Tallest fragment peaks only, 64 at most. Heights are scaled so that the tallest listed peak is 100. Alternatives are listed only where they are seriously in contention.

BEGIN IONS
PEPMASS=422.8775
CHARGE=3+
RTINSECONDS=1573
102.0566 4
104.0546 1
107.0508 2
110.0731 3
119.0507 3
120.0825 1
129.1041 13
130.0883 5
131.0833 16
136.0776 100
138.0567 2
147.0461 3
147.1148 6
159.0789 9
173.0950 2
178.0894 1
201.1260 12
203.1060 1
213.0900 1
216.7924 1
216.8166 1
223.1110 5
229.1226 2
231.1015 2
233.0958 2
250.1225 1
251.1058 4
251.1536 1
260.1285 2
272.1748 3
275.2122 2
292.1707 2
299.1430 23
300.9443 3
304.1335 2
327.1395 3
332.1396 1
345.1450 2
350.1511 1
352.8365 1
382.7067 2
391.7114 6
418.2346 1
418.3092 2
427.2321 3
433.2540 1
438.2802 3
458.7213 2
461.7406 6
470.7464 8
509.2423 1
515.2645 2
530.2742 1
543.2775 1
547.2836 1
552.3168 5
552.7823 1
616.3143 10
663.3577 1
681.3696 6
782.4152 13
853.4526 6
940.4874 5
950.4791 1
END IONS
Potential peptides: {"YYSATENYKK": "99%"}
Modifications: none
Bonds covered: 8 of 9
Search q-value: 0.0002
Protein match: Helix-turn-helix transcriptional regulator (RAK27_03760, A0AAW9JW89)
Neutral mass: 1265.611 Da
Residues the ladder does not order: none
Fragment assignments: 102.0566: imm(E) | 129.1041: y1-H2O | 130.0883: y1-NH3 | 131.0833: int SA-CO | 136.0776: imm(Y) | 147.1148: y1 | 159.0789: int SA | 173.0950: int AT | 203.1060: int TE-CO | 213.0900: int TE-H2O | 223.1110: int YS-CO | 231.1015: int TE | 233.0958: int YS-H2O | 251.1058: int YS | 260.1285: int SAT | 275.2122: y2 | 292.1707: int YK | 299.1430: a2 | 327.1395: b2 | 345.1450: int TEN | 382.7067: y6-H2O²⁺ | 391.7114: y6²⁺ | 427.2321: y7²⁺ | 438.2802: y3 | 461.7406: y8-H2O²⁺ | 470.7464: y8²⁺ | 543.2775: y9-H2O²⁺ | 552.3168: y4 | 663.3577: y5-H2O | 681.3696: y5 | 782.4152: y6 | 853.4526: y7 | 940.4874: y8

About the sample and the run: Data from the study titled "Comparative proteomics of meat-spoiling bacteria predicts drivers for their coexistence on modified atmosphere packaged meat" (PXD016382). Conditions of this sample: material: bacterial cells; medium: meat simulation medium; time: exponential growth phase. Peptides were generated by digestion with trypsin. Spectra were recorded on Q Exactive HF-X using HCD fragmentation.